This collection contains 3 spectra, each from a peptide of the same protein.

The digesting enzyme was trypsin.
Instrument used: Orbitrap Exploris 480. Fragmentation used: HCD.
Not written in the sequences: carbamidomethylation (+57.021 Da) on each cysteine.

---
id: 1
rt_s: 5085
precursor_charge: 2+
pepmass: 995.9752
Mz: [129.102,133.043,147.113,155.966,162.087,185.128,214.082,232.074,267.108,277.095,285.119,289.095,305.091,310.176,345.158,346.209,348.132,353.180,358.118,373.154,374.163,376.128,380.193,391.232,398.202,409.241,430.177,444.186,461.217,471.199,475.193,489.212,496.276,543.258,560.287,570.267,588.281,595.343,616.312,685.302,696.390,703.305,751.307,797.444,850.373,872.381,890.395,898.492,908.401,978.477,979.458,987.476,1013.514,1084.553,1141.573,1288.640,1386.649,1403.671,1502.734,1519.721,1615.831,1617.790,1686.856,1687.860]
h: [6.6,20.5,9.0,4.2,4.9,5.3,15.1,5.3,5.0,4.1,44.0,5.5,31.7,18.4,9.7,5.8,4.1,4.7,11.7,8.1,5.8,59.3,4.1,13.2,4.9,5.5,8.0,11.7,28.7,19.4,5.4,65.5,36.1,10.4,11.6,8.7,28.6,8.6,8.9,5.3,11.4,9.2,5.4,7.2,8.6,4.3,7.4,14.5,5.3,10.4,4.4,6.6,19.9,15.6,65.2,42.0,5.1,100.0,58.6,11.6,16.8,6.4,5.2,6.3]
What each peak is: [(129.102, "y1-H2O"), (133.043, "imm(C(cam))"), (147.113, "y1"), (185.128, "internal AL"), (232.074, "internal CA"), (277.095, "a3"), (289.095, "internal GCA"), (305.091, "b3"), (310.176, "y2"), (345.158, "internal CAL"), (348.132, "a4"), (358.118, "b4-H2O"), (376.128, "b4"), (391.232, "y3-H2O"), (409.241, "y3"), (461.217, "a5"), (471.199, "b5-H2O"), (489.212, "b5"), (496.276, "y4"), (560.287, "a6"), (570.267, "b6-H2O"), (588.281, "b6"), (595.343, "y5"), (685.302, "b7-H2O"), (696.390, "y6"), (703.305, "b7"), (797.444, "y7"), (850.373, "b8"), (898.492, "y8"), (1013.514, "y9"), (1084.553, "y10"), (1141.573, "y11"), (1288.640, "y12"), (1386.649, "y13-NH3"), (1403.671, "y13"), (1502.734, "y14"), (1615.831, "y15"), (1686.856, "y16"), (1687.860, "y16 isotope")]
Top hit: SGCALVDFGADTTTVSVYK
Certainty: secure, 99%
Also possible: nothing close

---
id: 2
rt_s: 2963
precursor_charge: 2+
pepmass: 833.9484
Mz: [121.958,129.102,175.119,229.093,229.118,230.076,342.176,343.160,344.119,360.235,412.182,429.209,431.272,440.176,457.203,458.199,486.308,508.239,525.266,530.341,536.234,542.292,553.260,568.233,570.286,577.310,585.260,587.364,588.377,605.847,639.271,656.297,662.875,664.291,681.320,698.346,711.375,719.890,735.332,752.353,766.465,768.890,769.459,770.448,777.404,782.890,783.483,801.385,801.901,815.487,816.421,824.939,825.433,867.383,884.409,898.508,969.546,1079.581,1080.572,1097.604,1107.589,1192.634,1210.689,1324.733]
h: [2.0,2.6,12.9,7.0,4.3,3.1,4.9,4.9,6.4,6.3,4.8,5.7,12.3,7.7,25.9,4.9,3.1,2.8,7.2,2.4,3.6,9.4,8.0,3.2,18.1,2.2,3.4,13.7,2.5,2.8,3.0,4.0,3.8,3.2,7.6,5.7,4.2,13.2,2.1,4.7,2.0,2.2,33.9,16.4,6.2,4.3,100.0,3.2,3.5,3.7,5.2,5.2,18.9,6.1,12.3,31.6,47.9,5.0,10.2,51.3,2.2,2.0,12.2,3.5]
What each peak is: [(175.119, "y1"), (229.093, "internal NN"), (229.118, "b2"), (230.076, "internal DN"), (342.176, "internal NNL"), (343.160, "b3"), (344.119, "internal DNN"), (360.235, "y3"), (412.182, "internal QADP"), (429.209, "a4"), (431.272, "y4"), (440.176, "b4-NH3"), (457.203, "b4"), (530.341, "y5"), (542.292, "a5"), (553.260, "b5-NH3"), (570.286, "b5"), (587.364, "y6"), (605.847, "y12(2+)"), (662.875, "y13(2+)"), (681.320, "b6-NH3"), (698.346, "b6"), (711.375, "y14-NH3(2+)"), (719.890, "y14(2+)"), (752.353, "b7-NH3"), (768.890, "y15-NH3(2+)"), (777.404, "y15(2+)"), (783.483, "y8"), (824.939, "precursor-H2O(2+)"), (825.433, "precursor-NH3(2+)"), (867.383, "b8-NH3"), (884.409, "b8"), (898.508, "y9"), (969.546, "y10"), (1080.572, "y11-NH3"), (1097.604, "y11"), (1210.689, "y12"), (1324.733, "y13")]
Top hit: IDNNLQADPVGVAGKR
Certainty: secure, 99%
Also possible: nothing close

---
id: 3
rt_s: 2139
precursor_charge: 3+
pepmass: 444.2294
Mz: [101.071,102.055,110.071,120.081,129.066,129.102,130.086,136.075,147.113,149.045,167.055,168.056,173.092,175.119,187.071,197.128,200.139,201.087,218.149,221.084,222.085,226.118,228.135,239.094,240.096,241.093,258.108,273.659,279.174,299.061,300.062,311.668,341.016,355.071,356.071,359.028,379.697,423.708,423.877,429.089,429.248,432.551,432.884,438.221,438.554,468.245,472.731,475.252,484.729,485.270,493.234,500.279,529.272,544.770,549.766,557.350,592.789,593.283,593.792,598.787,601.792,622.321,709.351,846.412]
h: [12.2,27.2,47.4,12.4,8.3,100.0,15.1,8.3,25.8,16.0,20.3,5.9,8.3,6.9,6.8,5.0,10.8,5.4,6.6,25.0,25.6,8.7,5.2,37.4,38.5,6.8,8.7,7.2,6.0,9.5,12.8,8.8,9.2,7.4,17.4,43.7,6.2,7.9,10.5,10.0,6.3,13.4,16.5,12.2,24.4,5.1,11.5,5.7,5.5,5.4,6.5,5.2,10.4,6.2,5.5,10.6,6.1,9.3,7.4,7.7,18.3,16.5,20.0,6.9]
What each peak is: [(101.071, "imm(Q)"), (102.055, "imm(E)"), (110.071, "imm(H)"), (120.081, "imm(F)"), (129.102, "y1-H2O"), (130.086, "y1-NH3"), (147.113, "y1"), (200.139, "y2-H2O"), (218.149, "y2"), (226.118, "b2-NH3"), (311.668, "b5(2+)"), (423.708, "y7(2+)"), (438.221, "precursor-H2O(3+)"), (438.554, "precursor-NH3(3+)"), (468.245, "b4-NH3"), (475.252, "y4"), (484.729, "b8-NH3(2+)"), (485.270, "b4"), (493.234, "b8(2+)"), (544.770, "y9(2+)"), (592.789, "b10(2+)"), (593.283, "y10-NH3(2+)"), (601.792, "y10(2+)"), (622.321, "b5"), (709.351, "b6"), (846.412, "y7")]
Top hit: KNLEHSFEQAK
Certainty: secure, 99%
Also possible: nothing close

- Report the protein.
  Cell division protein FtsA (ftsA, A0A139KTW5, Bacteroides intestinalis).

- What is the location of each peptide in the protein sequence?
  IDNNLQADPVGVAGKR (135-150), KNLEHSFEQAK (166-176), SGCALVDFGADTTTVSVYK (201-219).

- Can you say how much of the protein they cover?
  46 out of 475 residues (10%).